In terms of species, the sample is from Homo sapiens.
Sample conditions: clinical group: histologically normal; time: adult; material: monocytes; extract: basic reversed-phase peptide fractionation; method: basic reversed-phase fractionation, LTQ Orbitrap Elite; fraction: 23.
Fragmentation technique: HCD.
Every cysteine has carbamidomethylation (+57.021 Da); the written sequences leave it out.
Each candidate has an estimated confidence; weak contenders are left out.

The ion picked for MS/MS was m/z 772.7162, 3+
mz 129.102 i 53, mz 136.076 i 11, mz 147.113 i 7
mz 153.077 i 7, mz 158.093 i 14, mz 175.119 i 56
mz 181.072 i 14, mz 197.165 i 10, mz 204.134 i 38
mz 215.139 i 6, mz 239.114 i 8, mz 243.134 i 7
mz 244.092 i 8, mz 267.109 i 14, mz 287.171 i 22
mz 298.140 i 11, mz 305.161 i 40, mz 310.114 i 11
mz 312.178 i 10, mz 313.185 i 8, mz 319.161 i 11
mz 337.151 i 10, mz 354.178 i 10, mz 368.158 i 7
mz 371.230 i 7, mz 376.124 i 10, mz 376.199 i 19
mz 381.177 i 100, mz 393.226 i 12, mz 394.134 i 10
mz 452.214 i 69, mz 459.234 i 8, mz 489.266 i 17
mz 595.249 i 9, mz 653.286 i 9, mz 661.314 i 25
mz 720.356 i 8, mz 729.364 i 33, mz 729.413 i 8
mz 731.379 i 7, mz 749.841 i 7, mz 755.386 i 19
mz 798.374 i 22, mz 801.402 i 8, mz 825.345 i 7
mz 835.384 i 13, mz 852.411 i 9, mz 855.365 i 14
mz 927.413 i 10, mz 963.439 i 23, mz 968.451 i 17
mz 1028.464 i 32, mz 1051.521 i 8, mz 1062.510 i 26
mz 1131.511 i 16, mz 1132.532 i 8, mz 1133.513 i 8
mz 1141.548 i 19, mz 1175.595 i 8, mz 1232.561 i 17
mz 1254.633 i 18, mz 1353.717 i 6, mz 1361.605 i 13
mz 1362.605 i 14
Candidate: KIEGYEDQVLITEHGDLGN(+0.98)GK - 99%
Formula: C100H158N26O37
Theoretical neutral mass: 2315.1281 Da
Precursor error: -0.6 ppm
Cleavages seen: 14 of 20
Protein: F-actin-capping protein subunit alpha-2 (CAPZA2, P47755)
Protein positions: 66-86
Protein's organism: Homo sapiens
Measured neutral mass: 2315.127 Da
Peak annotations: y1-H2O 129.102; y2 204.134; y10 1028.464; b9 1062.510; y7 661.314; b8 963.439; y8 798.374; y11 1141.548; y12 1254.633; y5 489.266; b7 835.384; immonium Y 136.076; y3 319.161; int. HGD 310.114; y9 927.413; b10 1175.595; b6 720.356; b3 371.230; int. TEH 368.158; y1 147.113